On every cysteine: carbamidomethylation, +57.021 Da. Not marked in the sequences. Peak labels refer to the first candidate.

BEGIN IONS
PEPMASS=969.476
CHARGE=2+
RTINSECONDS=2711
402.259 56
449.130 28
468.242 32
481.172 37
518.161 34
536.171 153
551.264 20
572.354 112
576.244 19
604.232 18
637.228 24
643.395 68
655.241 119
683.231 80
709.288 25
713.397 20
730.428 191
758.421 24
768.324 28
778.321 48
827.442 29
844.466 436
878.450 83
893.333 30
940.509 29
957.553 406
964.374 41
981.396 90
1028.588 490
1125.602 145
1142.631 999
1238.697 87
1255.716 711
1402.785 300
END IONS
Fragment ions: 572.354 -> y(5), 643.395 -> y(6), 730.428 -> y(7), 844.466 -> y(8), 957.553 -> y(9), 1028.588 -> y(10), 1142.631 -> y(11), 1255.716 -> y(12), 1402.785 -> y(13), 683.231 -> b(5), 981.396 -> b(8), 713.397 -> y(7)-NH3, 827.442 -> y(8)-NH3, 1125.602 -> y(11)-NH3, 1238.697 -> y(12)-NH3, 893.333 -> b(7)-NH3, 964.374 -> b(8)-NH3, 655.241 -> a(5), 449.130 -> internal DDW(+31.99), 481.172 -> internal DW(+31.99)F
Top candidate: SDDW(+31.99)FLNALNSAGLLNR
Estimated confidence: 85%
Molecular formula: C84H128N24O29; Bond coverage: 9 of 16; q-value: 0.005

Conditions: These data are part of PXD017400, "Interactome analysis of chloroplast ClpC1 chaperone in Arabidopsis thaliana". Sample from Arabidopsis thaliana. Recorded for this sample: material: rosette leaf, StrepTactin affinity eluate. Enzyme: trypsin. Mass spectrometer used: Q Exactive.